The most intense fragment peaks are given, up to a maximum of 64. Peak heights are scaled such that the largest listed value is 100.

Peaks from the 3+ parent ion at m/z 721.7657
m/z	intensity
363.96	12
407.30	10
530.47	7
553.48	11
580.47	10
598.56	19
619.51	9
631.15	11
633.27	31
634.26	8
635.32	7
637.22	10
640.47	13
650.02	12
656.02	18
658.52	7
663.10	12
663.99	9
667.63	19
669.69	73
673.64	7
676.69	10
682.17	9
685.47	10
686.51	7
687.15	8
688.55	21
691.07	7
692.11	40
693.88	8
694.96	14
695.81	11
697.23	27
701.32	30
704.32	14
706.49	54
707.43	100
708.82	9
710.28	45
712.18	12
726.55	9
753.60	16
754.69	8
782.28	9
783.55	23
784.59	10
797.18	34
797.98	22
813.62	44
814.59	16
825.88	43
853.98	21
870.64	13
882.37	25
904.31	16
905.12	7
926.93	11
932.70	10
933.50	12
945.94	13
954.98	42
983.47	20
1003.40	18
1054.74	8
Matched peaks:
813.62	y7
954.98	y18^2+
797.18	y15^2+
633.27	y12^2+
697.23	y13^2+
1003.40	y19^2+
814.59	y7 13C
904.31	y17^2+
753.60	y14^2+
363.96	y6^2+
619.51	b12^2+
726.55	y6
1054.74	y10
530.47	y4
658.52	b6
Peptide call: [+57.0215]-TPTTLSIKPLGAISPVLNRK (tentative, 60%) or none of these (tentative, 40%)
Precursor neutral mass: 2162.275 Da

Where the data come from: This sample is of Mus musculus origin. Sample conditions: strain: Neuro2A; material: cells; extract: FLAG immunoprecipitate. Enzyme used for proteolysis: trypsin. The instrument used was LTQ Orbitrap. MS2 resolution: low (0.5 m/z tolerance).